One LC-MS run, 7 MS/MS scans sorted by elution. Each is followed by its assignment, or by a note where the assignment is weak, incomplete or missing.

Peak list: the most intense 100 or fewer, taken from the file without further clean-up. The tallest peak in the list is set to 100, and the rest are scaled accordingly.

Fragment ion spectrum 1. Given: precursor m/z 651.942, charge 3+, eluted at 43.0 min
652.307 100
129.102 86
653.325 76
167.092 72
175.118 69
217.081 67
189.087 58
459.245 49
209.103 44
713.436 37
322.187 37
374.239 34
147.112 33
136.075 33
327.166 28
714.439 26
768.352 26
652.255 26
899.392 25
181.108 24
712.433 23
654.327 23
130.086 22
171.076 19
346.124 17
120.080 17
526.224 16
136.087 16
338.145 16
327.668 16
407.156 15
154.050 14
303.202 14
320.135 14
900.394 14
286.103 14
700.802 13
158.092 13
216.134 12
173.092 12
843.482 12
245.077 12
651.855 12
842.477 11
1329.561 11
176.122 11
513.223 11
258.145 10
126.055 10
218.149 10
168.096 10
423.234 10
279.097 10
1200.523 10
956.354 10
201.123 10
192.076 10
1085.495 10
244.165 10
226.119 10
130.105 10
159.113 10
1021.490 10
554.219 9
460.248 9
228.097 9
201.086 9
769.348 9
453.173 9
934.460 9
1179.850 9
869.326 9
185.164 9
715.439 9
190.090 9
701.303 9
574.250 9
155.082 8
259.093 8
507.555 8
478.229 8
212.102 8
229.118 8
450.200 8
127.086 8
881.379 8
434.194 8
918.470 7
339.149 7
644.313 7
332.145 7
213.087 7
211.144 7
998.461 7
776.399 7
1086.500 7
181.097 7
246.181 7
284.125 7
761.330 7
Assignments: 175.12 (y1 +R) | 322.19 (y2 +F) | 459.25 (y3 +H) | 327.17 (y4(2+) +H[Carbamidomethyl]) | 768.35 (y5 +D) | 899.39 (y6 +M) | 450.20 (y6(2+)) | 998.46 (y7 +V) | 1085.50 (y8 +S) | 1200.52 (y9 +D) | 1329.56 (y10 +E) | 700.80 (y11(2+) +A) | 217.08 (b2 +SE) | 346.12 (b3 +E) | 554.22 (b5 +AH) | 869.33 (b8 +AED) | 956.35 (b9 +S) | 158.09 (y1-NH3) | 881.38 (y6-H2O) | 189.09 (a2) | 526.22 (a5) | 320.14 (internal EAH-H2O) | 338.15 (internal EAH) | 453.17 (internal HAED) | 120.08 (imm(F)) | 176.12 (y1 isotope) | 190.09 (a2 isotope) | 327.67 (y4(2+) isotope) | 339.15 (internal EAH isotope) | 460.25 (y3 isotope) | 701.30 (y11(2+) isotope) | 769.35 (y5 isotope) | 900.39 (y6 isotope) | 1086.50 (y8 isotope)
Call: SEEAHAEDSVMDH[Carbamidomethyl]HFR
Conf.: 0.85
Other possibilities: none of these (prob. 0.15)
Intensity explained: 36%

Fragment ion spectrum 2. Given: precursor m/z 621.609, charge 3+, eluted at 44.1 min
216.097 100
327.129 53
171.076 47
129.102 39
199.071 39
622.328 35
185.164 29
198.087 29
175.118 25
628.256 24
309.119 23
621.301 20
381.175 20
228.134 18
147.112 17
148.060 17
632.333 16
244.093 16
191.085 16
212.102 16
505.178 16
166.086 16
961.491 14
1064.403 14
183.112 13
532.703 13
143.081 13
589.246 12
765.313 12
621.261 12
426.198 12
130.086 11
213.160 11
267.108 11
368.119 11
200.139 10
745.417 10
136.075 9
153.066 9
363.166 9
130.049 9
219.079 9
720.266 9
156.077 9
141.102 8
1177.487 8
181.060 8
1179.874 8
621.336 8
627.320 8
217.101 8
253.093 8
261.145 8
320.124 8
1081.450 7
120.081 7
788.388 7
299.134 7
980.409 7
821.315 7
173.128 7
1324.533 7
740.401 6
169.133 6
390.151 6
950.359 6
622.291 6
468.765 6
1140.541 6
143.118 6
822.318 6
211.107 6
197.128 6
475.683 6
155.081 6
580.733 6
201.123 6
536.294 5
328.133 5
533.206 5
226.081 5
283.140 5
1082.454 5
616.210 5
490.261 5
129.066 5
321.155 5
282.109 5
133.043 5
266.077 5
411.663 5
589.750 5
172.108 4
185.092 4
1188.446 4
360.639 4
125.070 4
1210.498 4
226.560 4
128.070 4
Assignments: 148.06 (y1 +E) | 261.15 (y2 +L) | 628.26 (y5 +HDD) | 765.31 (y6 +H) | 980.41 (y8 +SQ) | 1081.45 (y9 +T) | 1210.50 (y10 +E) | 1324.53 (y11 +N) | 199.07 (b2 +[Delta:H(2)C(2)]-DG) | 327.13 (b3 +Q) | 426.20 (b4 +V) | 130.05 (y1-H2O) | 181.06 (b2-H2O) | 309.12 (b3-H2O) | 171.08 (a2) | 299.13 (a3) | 368.12 (internal HDD) | 390.15 (internal HHD) | 505.18 (internal HHDD) | 328.13 (b3 isotope) | 1082.45 (y9 isotope)
Call: [Delta:H(2)C(2)]-DGQVINETSQHHDDLE
Conf.: 0.85
Other possibilities: none of these (prob. 0.15)
Intensity explained: 27%

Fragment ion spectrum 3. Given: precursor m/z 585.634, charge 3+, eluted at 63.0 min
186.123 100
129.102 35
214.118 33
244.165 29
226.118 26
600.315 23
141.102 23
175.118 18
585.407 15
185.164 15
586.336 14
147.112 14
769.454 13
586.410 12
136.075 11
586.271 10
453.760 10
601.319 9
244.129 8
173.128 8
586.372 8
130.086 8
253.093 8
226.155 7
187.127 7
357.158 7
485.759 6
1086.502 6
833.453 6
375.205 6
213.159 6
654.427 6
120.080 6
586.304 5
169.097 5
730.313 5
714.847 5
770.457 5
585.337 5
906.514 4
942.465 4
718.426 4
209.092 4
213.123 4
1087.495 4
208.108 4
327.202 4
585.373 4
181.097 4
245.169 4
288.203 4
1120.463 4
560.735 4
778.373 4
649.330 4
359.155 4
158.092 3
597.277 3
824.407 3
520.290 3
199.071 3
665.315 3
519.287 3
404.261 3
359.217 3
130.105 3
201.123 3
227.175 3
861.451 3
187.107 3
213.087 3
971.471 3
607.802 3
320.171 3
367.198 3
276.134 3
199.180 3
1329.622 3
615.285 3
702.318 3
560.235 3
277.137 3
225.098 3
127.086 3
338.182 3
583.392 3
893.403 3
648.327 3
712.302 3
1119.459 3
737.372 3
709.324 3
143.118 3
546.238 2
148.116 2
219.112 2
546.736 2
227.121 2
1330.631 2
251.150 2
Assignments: 147.11 (y1 +K) | 244.17 (y2 +P) | 375.21 (y3 +M) | 600.32 (y5 +PQ) | 737.37 (y6 +H) | 824.41 (y7 +S) | 971.47 (y8 +F) | 1086.50 (y9 +D) | 607.80 (y10(2+) +K) | 1329.62 (y11 +D) | 665.32 (y11(2+)) | 714.85 (y12(2+) +V) | 214.12 (b2 +[Carbamidomethyl]-GV) | 327.20 (b3 +I) | 129.10 (y1-H2O) | 130.09 (y1-NH3) | 226.16 (y2-H2O) | 186.12 (a2) | 357.16 (internal PQM) | 359.16 (internal DKD) | 120.08 (imm(F)) | 130.11 (y1-H2O isotope) | 148.12 (y1 isotope) | 187.13 (a2 isotope) | 245.17 (y2 isotope) | 601.32 (y5 isotope) | 1330.63 (y11 isotope)
Call: [Carbamidomethyl]-GVIVDKDFSHPQMPK
Conf.: 0.70
Other possibilities: none of these (prob. 0.30)

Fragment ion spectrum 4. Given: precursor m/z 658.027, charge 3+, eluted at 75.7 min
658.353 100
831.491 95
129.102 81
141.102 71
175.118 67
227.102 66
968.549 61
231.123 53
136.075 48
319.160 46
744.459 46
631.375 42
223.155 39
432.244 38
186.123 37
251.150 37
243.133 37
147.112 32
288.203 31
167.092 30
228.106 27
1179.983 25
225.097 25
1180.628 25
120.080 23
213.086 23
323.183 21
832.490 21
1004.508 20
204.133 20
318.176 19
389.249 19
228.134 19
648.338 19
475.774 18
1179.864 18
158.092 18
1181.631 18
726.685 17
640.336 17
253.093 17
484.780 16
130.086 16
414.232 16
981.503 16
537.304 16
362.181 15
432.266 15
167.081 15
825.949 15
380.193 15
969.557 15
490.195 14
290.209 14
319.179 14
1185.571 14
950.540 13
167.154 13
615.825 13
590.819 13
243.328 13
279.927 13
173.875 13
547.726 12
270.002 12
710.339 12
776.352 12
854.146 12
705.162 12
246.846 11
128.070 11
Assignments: 175.12 (y1 +R) | 288.20 (y2 +L) | 389.25 (y3 +T) | 631.38 (y5 +IE) | 744.46 (y6 +I) | 831.49 (y7 +S) | 968.55 (y8 +H) | 484.78 (y8(2+)) | 1180.63 (y10 +PD) | 590.82 (y10(2+)) | 323.18 (b2 +KH[Carbamidomethyl]) | 1004.51 (b8) | 158.09 (y1-NH3) | 186.12 (y3-H2O(2+)) | 950.54 (y8-H2O) | 475.77 (y8-H2O(2+)) | 832.49 (y7 isotope) | 969.56 (y8 isotope) | 1181.63 (y10 isotope)
Call: KH[Carbamidomethyl]LEINPDHSIIETLR
Conf.: 0.45
Other possibilities: [Carbamidomethyl]-KHLEINPDHSIIETLR (prob. 0.20); none of these (prob. 0.35)
These differ only in where the modification sits.

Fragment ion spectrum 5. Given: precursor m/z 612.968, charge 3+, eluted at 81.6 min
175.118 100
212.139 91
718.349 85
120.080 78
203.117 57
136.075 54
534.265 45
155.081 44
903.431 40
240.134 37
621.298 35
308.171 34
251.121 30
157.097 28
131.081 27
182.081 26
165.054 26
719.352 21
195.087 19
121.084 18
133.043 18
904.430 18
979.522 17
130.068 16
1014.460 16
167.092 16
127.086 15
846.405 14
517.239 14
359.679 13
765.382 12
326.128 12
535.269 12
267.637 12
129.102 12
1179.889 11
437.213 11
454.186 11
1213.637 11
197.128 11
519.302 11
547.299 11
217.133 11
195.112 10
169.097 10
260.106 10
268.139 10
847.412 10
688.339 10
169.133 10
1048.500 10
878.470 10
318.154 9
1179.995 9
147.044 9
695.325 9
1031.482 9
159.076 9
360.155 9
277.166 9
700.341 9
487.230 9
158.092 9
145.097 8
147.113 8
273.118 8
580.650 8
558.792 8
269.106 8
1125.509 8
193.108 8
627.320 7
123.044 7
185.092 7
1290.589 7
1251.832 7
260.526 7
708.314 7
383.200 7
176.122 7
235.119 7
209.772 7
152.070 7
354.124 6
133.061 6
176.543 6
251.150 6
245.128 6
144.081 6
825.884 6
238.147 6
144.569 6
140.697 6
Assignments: 175.12 (y1 +R) | 437.21 (y3 +FD) | 534.27 (y4 +P) | 267.64 (y4(2+)) | 621.30 (y5 +S) | 718.35 (y6 +P) | 359.68 (y6(2+)) | 846.41 (y8 +GA) | 903.43 (y9 +G) | 1031.48 (y10 +Q) | 1290.59 (y12 +MQ) | 240.13 (b2 +[Delta:H(2)C(2)]-NV) | 547.30 (b5 +LGH) | 1048.50 (b10) | 158.09 (y1-NH3) | 273.12 (y2-NH3) | 517.24 (y4-NH3) | 700.34 (y6-H2O) | 1014.46 (y10-NH3) | 212.14 (a2) | 519.30 (a5) | 157.10 (internal PS-CO) | 167.09 (internal GH-CO) | 169.10 (internal AP) | 185.09 (internal PS) | 195.09 (internal GH) | 217.13 (internal PF-CO) | 245.13 (internal PF) | 260.11 (internal MQ) | 269.11 (internal HM) | 308.17 (internal LGH) | 326.13 (internal GHM) | 360.16 (internal PFD) | 454.19 (internal GHMQ) | 120.08 (imm(F)) | 121.08 (imm(F) isotope) | 176.12 (y1 isotope) | 535.27 (y4 isotope) | 719.35 (y6 isotope) | 847.41 (y8 isotope) | 904.43 (y9 isotope)
Call: [Delta:H(2)C(2)]-NVLGHMQQGGAPSPFDR
Conf.: 0.90
Other possibilities: n/a
Intensity explained: 58%

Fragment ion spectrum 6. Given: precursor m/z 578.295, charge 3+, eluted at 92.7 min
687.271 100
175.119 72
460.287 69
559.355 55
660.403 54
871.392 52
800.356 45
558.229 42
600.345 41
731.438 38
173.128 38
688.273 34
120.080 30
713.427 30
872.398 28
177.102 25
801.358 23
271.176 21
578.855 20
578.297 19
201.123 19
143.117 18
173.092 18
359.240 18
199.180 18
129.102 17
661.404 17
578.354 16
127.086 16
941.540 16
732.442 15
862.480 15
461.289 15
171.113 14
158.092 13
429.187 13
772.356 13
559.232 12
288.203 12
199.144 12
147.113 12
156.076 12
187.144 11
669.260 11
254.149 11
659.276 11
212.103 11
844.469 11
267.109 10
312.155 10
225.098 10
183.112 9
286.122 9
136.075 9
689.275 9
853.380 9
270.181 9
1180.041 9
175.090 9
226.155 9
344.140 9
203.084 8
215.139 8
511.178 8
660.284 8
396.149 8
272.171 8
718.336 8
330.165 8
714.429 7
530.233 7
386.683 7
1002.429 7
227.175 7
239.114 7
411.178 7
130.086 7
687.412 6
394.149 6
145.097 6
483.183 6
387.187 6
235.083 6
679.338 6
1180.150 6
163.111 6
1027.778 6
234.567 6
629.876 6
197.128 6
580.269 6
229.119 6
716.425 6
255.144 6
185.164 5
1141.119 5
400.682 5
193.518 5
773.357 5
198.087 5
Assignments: 175.12 (y1 +R) | 288.20 (y2 +L) | 359.24 (y3 +A) | 460.29 (y4 +T) | 559.36 (y5 +V) | 660.40 (y6 +T) | 731.44 (y7 +A) | 862.48 (y8 +M) | 429.19 (b3 +[Carbamidomethyl]-FSH) | 558.23 (b4 +E) | 687.27 (b5 +E) | 344.14 (b5(2+)) | 800.36 (b6 +I) | 400.68 (b6(2+)) | 871.39 (b7 +A) | 1002.43 (b8 +M) | 158.09 (y1-NH3) | 271.18 (y2-NH3) | 713.43 (y7-H2O) | 844.47 (y8-H2O) | 411.18 (b3-H2O) | 669.26 (b5-H2O) | 853.38 (b7-H2O) | 177.10 (a1) | 530.23 (a4) | 659.28 (a5) | 772.36 (a6) | 578.30 (p(3+)) | 145.10 (internal AT-CO) | 173.09 (internal AT) | 173.13 (internal TV-CO) | 175.09 (internal AM-CO) | 183.11 (internal TV-H2O) | 201.12 (internal TV) | 203.08 (internal AM) | 225.10 (internal SH) | 239.11 (internal HE-CO) | 267.11 (internal HE) | 396.15 (internal HEE) | 483.18 (internal SHEE) | 120.08 (imm(F)) | 461.29 (y4 isotope) | 559.23 (b4 isotope) | 660.28 (a5 isotope) | 661.40 (y6 isotope) | 688.27 (b5 isotope) | 689.28 (b5 2nd isotope) | 714.43 (y7-H2O isotope) | 732.44 (y7 isotope) | 773.36 (a6 isotope) | 801.36 (b6 isotope) | 872.40 (b7 isotope)
Call: [Carbamidomethyl]-FSHEEIAMATVTALR
Conf.: 0.50
Other possibilities: FSH[Carbamidomethyl]EEIAMATVTALR (prob. 0.20); none of these (prob. 0.30)
These differ only in where the modification sits.

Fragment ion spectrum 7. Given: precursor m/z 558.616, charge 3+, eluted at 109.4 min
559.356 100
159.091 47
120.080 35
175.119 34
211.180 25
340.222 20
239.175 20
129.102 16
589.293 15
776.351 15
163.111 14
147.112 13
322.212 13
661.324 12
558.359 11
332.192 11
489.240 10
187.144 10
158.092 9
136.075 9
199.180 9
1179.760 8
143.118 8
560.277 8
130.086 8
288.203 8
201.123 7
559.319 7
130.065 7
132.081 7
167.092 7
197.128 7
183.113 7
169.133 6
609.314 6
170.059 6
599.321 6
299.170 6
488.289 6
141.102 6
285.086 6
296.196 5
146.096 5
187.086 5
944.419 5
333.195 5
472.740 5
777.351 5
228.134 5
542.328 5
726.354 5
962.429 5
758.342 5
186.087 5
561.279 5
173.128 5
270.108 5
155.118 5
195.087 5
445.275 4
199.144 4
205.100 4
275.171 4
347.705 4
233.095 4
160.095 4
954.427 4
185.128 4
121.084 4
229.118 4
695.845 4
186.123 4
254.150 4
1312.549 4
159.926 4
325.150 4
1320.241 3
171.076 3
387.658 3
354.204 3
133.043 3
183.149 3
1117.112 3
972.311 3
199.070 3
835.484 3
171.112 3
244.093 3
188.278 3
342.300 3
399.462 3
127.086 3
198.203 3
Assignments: 175.12 (y1 +R) | 489.24 (y4 +GQE) | 560.28 (y5 +A) | 661.32 (y6 +T) | 776.35 (y7 +D) | 962.43 (y8 +W) | 239.18 (b2 +[Delta:H(2)C(2)]-LV) | 340.22 (b3 +T) | 599.32 (b5 +MQ) | 158.09 (y1-NH3) | 758.34 (y7-H2O) | 944.42 (y8-H2O) | 322.21 (b3-H2O) | 211.18 (a2) | 159.09 (imm(W)) | 160.10 (imm(W) isotope) | 561.28 (y5 isotope) | 777.35 (y7 isotope)
Call: [Delta:H(2)C(2)]-LVTMQIWDTAGQER
Conf.: 0.90
Other possibilities: n/a
Intensity explained: 31%

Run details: Organism of origin: Homo sapiens. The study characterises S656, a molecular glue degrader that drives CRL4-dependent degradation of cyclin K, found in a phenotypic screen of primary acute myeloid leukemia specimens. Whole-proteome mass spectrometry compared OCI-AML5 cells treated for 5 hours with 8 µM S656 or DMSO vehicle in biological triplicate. Conditions of this sample: strain: OCI-AML5; material: cells. The proteins underwent trypsin digestion. Run on Q Exactive HF, fragmented with HCD.